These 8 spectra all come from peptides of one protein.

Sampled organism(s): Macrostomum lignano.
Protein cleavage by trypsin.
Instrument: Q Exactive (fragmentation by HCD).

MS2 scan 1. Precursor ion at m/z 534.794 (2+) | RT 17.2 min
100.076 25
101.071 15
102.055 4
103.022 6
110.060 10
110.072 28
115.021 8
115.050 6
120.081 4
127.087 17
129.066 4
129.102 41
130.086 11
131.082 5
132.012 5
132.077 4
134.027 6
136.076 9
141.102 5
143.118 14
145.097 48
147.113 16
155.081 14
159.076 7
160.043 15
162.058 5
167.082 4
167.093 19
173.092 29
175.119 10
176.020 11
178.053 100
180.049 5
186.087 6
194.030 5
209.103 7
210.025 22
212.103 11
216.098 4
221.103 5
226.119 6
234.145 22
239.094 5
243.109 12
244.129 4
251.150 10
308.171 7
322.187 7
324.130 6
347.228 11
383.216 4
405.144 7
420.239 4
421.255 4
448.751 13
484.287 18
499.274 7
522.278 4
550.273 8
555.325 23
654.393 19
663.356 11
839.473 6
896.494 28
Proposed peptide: ATGGQVAHLSK (very high, 99%)
Annotated peaks:
100.076 25 unassigned
101.071 15 Imm-Q
102.055 4 unassigned
103.022 6 unassigned
110.060 10 unassigned
110.072 28 Imm-H
115.021 8 unassigned
115.050 6 unassigned
120.081 4 unassigned
127.087 17 unassigned
129.066 4 unassigned
129.102 41 y1-18
130.086 11 y1-17
131.082 5 unassigned
132.012 5 unassigned
132.077 4 unassigned
134.027 6 unassigned
136.076 9 unassigned
141.102 5 unassigned
143.118 14 unassigned
145.097 48 a2
147.113 16 y1
155.081 14 b2-18
159.076 7 unassigned
160.043 15 unassigned
162.058 5 unassigned
167.082 4 unassigned
167.093 19 unassigned
173.092 29 b2
175.119 10 unassigned
176.020 11 unassigned
178.053 100 unassigned
180.049 5 unassigned
186.087 6 unassigned
194.030 5 unassigned
209.103 7 unassigned
210.025 22 unassigned
212.103 11 b3-18
216.098 4 int. TGG
221.103 5 unassigned
226.119 6 unassigned
234.145 22 y2
239.094 5 unassigned
243.109 12 int. GGQ
244.129 4 unassigned
251.150 10 unassigned
308.171 7 int. VAH
322.187 7 int. AHL
324.130 6 unassigned
347.228 11 y3
383.216 4 y7-17^2
405.144 7 unassigned
420.239 4 y8^2
421.255 4 int. VAHL
448.751 13 y9^2
484.287 18 y4
499.274 7 y10^2
522.278 4 unassigned
550.273 8 unassigned
555.325 23 y5
654.393 19 y6
663.356 11 unassigned
839.473 6 y8
896.494 28 y9

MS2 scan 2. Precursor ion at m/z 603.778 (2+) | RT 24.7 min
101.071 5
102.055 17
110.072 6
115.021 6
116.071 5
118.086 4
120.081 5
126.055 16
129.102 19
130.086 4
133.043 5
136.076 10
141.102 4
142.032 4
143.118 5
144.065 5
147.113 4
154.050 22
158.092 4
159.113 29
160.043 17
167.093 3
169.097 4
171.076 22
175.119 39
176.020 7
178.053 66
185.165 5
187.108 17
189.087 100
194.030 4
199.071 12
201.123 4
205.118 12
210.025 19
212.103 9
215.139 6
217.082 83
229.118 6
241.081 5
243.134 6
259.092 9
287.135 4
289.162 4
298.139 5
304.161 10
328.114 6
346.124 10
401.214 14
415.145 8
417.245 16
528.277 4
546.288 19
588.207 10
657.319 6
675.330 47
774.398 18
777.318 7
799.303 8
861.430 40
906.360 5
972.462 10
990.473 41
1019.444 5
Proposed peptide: SEESVEEIER (very high, 99%)
Annotated peaks:
101.071 5 unassigned
102.055 17 Imm-E
110.072 6 unassigned
115.021 6 unassigned
116.071 5 unassigned
118.086 4 unassigned
120.081 5 unassigned
126.055 16 unassigned
129.102 19 unassigned
130.086 4 unassigned
133.043 5 unassigned
136.076 10 unassigned
141.102 4 unassigned
142.032 4 unassigned
143.118 5 unassigned
144.065 5 unassigned
147.113 4 unassigned
154.050 22 unassigned
158.092 4 y1-17
159.113 29 int. SV-28
160.043 17 unassigned
167.093 3 unassigned
169.097 4 int. SV-18
171.076 22 unassigned
175.119 39 y1
176.020 7 unassigned
178.053 66 unassigned
185.165 5 unassigned
187.108 17 int. SV
189.087 100 a2
194.030 4 unassigned
199.071 12 b2-18
201.123 4 int. VE-28
205.118 12 unassigned
210.025 19 unassigned
212.103 9 unassigned
215.139 6 int. EI-28
217.082 83 b2
229.118 6 int. VE
241.081 5 int. EE-18
243.134 6 int. EI
259.092 9 int. EE
287.135 4 y2-17
289.162 4 unassigned
298.139 5 unassigned
304.161 10 y2
328.114 6 b3-18
346.124 10 b3
401.214 14 unassigned
415.145 8 b4-18
417.245 16 y3
528.277 4 y4-18
546.288 19 y4
588.207 10 unassigned
657.319 6 y5-18
675.330 47 y5
774.398 18 y6
777.318 7 unassigned
799.303 8 unassigned
861.430 40 y7
906.360 5 unassigned
972.462 10 y8-18
990.473 41 y8
1019.444 5 unassigned

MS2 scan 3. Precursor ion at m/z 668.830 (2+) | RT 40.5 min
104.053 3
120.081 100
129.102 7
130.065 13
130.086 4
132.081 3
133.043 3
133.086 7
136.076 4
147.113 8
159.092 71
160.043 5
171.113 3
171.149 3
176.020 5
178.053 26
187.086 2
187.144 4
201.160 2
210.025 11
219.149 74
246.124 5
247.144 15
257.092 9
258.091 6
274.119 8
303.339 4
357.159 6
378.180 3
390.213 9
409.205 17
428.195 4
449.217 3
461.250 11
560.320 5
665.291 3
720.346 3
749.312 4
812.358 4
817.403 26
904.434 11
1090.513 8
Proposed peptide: FVWSPC[Carbamidomethyl]VAGWK (very high, 99%)
Annotated peaks:
104.053 3 unassigned
120.081 100 Imm-F
129.102 7 y1-18
130.065 13 unassigned
130.086 4 y1-17
132.081 3 unassigned
133.043 3 Imm-C(cam)
133.086 7 unassigned
136.076 4 unassigned
147.113 8 y1
159.092 71 Imm-W
160.043 5 unassigned
171.113 3 int. VA
171.149 3 unassigned
176.020 5 unassigned
178.053 26 unassigned
187.086 2 unassigned
187.144 4 unassigned
201.160 2 unassigned
210.025 11 unassigned
219.149 74 a2
246.124 5 int. WS-28
247.144 15 b2
257.092 9 unassigned
258.091 6 int. PC[Carbamidomethyl]
274.119 8 int. WS
303.339 4 unassigned
357.159 6 int. PC[Carbamidomethyl]V
378.180 3 unassigned
390.213 9 y3
409.205 17 y7^2
428.195 4 int. PC[Carbamidomethyl]VA
449.217 3 unassigned
461.250 11 y4
560.320 5 y5
665.291 3 unassigned
720.346 3 y6
749.312 4 unassigned
812.358 4 unassigned
817.403 26 y7
904.434 11 y8
1090.513 8 y9

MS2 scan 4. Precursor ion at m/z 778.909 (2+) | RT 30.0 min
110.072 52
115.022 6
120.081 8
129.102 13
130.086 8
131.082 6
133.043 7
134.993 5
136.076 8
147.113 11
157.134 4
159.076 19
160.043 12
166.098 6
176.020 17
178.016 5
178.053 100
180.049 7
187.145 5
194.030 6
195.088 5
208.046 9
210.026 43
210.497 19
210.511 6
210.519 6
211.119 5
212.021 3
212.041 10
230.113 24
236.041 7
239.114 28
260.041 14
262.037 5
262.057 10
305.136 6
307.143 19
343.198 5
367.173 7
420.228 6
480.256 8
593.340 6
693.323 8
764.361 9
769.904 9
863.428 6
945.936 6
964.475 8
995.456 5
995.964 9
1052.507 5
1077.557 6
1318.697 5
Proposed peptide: HTQIITVATGDLC[Carbamidomethyl]K (very high, 99%)
Annotated peaks:
110.072 52 Imm-H
115.022 6 unassigned
120.081 8 unassigned
129.102 13 y1-18
130.086 8 y1-17
131.082 6 unassigned
133.043 7 Imm-C(cam)
134.993 5 unassigned
136.076 8 unassigned
147.113 11 y1
157.134 4 unassigned
159.076 19 unassigned
160.043 12 unassigned
166.098 6 unassigned
176.020 17 unassigned
178.016 5 unassigned
178.053 100 unassigned
180.049 7 unassigned
187.145 5 unassigned
194.030 6 unassigned
195.088 5 unassigned
208.046 9 unassigned
210.026 43 unassigned
210.497 19 unassigned
210.511 6 unassigned
210.519 6 unassigned
211.119 5 a2
212.021 3 unassigned
212.041 10 unassigned
230.113 24 int. ATG
236.041 7 unassigned
239.114 28 b2
260.041 14 unassigned
262.037 5 unassigned
262.057 10 unassigned
305.136 6 unassigned
307.143 19 y2
343.198 5 int. TQI
367.173 7 b3
420.228 6 y3
480.256 8 b4
593.340 6 b5
693.323 8 y6
764.361 9 y7
769.904 9 parent-18^2
863.428 6 y8
945.936 6 unassigned
964.475 8 y9
995.456 5 unassigned
995.964 9 unassigned
1052.507 5 unassigned
1077.557 6 y10
1318.697 5 y12

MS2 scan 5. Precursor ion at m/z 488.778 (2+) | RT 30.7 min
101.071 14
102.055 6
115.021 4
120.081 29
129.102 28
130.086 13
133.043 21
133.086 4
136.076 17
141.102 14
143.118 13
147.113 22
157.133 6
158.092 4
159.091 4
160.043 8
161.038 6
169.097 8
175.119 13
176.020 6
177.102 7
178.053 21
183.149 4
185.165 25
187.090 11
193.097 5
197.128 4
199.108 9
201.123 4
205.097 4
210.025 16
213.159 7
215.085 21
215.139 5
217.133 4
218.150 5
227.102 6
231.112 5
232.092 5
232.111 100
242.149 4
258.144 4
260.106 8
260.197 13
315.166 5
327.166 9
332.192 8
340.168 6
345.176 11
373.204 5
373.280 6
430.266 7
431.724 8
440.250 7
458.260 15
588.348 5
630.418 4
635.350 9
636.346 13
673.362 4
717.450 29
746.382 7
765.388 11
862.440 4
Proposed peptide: C[Carbamidomethyl]VSGSLLIK (very high, 99%)
Annotated peaks:
101.071 14 unassigned
102.055 6 unassigned
115.021 4 unassigned
120.081 29 unassigned
129.102 28 y1-18
130.086 13 y1-17
133.043 21 a1
133.086 4 unassigned
136.076 17 unassigned
141.102 14 unassigned
143.118 13 unassigned
147.113 22 y1
157.133 6 unassigned
158.092 4 unassigned
159.091 4 unassigned
160.043 8 unassigned
161.038 6 unassigned
169.097 8 unassigned
175.119 13 unassigned
176.020 6 unassigned
177.102 7 unassigned
178.053 21 unassigned
183.149 4 unassigned
185.165 25 unassigned
187.090 11 unassigned
193.097 5 unassigned
197.128 4 unassigned
199.108 9 unassigned
201.123 4 unassigned
205.097 4 unassigned
210.025 16 unassigned
213.159 7 unassigned
215.085 21 unassigned
215.139 5 unassigned
217.133 4 unassigned
218.150 5 unassigned
227.102 6 unassigned
231.112 5 unassigned
232.092 5 int. SGS
232.111 100 a2
242.149 4 unassigned
258.144 4 int. GSL
260.106 8 b2
260.197 13 y2
315.166 5 unassigned
327.166 9 unassigned
332.192 8 unassigned
340.168 6 unassigned
345.176 11 int. SGSL
373.204 5 unassigned
373.280 6 y3
430.266 7 unassigned
431.724 8 unassigned
440.250 7 unassigned
458.260 15 unassigned
588.348 5 unassigned
630.418 4 y6
635.350 9 unassigned
636.346 13 unassigned
673.362 4 unassigned
717.450 29 y7
746.382 7 unassigned
765.388 11 unassigned
862.440 4 unassigned

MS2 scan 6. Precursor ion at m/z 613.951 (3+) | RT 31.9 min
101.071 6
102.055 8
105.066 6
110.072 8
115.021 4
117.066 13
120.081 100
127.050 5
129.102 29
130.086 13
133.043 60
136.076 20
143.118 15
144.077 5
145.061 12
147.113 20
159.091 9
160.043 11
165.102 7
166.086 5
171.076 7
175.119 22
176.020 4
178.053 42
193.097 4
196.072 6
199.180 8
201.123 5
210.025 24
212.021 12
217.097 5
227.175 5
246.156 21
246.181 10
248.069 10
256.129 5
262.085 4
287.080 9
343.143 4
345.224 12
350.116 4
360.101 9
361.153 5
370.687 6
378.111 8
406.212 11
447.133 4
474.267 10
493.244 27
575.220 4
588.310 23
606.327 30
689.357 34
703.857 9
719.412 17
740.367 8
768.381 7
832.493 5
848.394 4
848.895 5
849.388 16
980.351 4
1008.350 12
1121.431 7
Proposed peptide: GSC[Carbamidomethyl]EC[Carbamidomethyl]REELLISC[Carbamidomethyl]VK (very high, 99%)
Annotated peaks:
101.071 6 unassigned
102.055 8 Imm-E
105.066 6 unassigned
110.072 8 unassigned
115.021 4 unassigned
117.066 13 a2
120.081 100 unassigned
127.050 5 b2-18
129.102 29 y1-18
130.086 13 y1-17
133.043 60 Imm-C(cam)
136.076 20 unassigned
143.118 15 unassigned
144.077 5 unassigned
145.061 12 b2
147.113 20 y1
159.091 9 unassigned
160.043 11 unassigned
165.102 7 unassigned
166.086 5 unassigned
171.076 7 unassigned
175.119 22 unassigned
176.020 4 unassigned
178.053 42 unassigned
193.097 4 unassigned
196.072 6 unassigned
199.180 8 unassigned
201.123 5 unassigned
210.025 24 unassigned
212.021 12 unassigned
217.097 5 unassigned
227.175 5 unassigned
246.156 21 unassigned
246.181 10 y2
248.069 10 unassigned
256.129 5 unassigned
262.085 4 unassigned
287.080 9 b3-18
343.143 4 int. ISC[Carbamidomethyl]-18
345.224 12 unassigned
350.116 4 unassigned
360.101 9 unassigned
361.153 5 int. ISC[Carbamidomethyl]
370.687 6 unassigned
378.111 8 unassigned
406.212 11 y3
447.133 4 unassigned
474.267 10 unassigned
493.244 27 y4
575.220 4 int. EC[Carbamidomethyl]RE
588.310 23 unassigned
606.327 30 y5
689.357 34 unassigned
703.857 9 y11^2
719.412 17 y6
740.367 8 unassigned
768.381 7 y12^2
832.493 5 y7
848.394 4 y13^2
848.895 5 y13^2 isotope
849.388 16 unassigned
980.351 4 a8
1008.350 12 b8
1121.431 7 b9

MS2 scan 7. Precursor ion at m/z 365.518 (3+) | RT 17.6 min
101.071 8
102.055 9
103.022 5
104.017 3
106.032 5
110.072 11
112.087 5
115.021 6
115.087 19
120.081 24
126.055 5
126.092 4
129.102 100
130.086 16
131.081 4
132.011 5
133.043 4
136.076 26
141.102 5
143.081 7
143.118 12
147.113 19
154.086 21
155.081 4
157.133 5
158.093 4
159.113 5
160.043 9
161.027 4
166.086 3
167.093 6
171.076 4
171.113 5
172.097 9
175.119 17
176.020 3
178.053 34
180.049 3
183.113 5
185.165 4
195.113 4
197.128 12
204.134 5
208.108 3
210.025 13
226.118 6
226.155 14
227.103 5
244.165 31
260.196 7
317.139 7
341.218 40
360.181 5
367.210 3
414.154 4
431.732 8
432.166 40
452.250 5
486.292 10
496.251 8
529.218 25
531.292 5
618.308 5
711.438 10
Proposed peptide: RC[Carbamidomethyl]DPPQPPK (very high, 99%)
Annotated peaks:
101.071 8 Imm-Q
102.055 9 unassigned
103.022 5 unassigned
104.017 3 unassigned
106.032 5 unassigned
110.072 11 unassigned
112.087 5 Imm-R-17
115.021 6 unassigned
115.087 19 unassigned
120.081 24 unassigned
126.055 5 unassigned
126.092 4 unassigned
129.102 100 y1-18
130.086 16 y1-17
131.081 4 unassigned
132.011 5 unassigned
133.043 4 Imm-C(cam)
136.076 26 unassigned
141.102 5 unassigned
143.081 7 unassigned
143.118 12 unassigned
147.113 19 y1
154.086 21 unassigned
155.081 4 unassigned
157.133 5 unassigned
158.093 4 unassigned
159.113 5 unassigned
160.043 9 unassigned
161.027 4 unassigned
166.086 3 unassigned
167.093 6 unassigned
171.076 4 unassigned
171.113 5 y3^2
172.097 9 unassigned
175.119 17 unassigned
176.020 3 unassigned
178.053 34 unassigned
180.049 3 unassigned
183.113 5 unassigned
185.165 4 unassigned
195.113 4 unassigned
197.128 12 unassigned
204.134 5 unassigned
208.108 3 unassigned
210.025 13 unassigned
226.118 6 unassigned
226.155 14 y2-18
227.103 5 unassigned
244.165 31 y2
260.196 7 unassigned
317.139 7 b2
341.218 40 y3
360.181 5 unassigned
367.210 3 unassigned
414.154 4 b3-18
431.732 8 unassigned
432.166 40 b3
452.250 5 y4-17
486.292 10 unassigned
496.251 8 unassigned
529.218 25 b4
531.292 5 unassigned
618.308 5 unassigned
711.438 10 unassigned

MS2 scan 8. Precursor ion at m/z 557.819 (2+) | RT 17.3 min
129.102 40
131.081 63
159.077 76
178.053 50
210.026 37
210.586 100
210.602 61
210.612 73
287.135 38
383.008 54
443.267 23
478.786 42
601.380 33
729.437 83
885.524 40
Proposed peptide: SAAGVQINRAK (very high, 99%)
Annotated peaks:
129.102 40 y1-18
131.081 63 a2
159.077 76 b2
178.053 50 unassigned
210.026 37 unassigned
210.586 100 unassigned
210.602 61 unassigned
210.612 73 unassigned
287.135 38 b4
383.008 54 unassigned
443.267 23 y8^2
478.786 42 y9^2
601.380 33 y5
729.437 83 y6
885.524 40 y8

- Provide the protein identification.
  VWFA domain-containing protein (BOX15_Mlig022224g1, A0A267GJ37).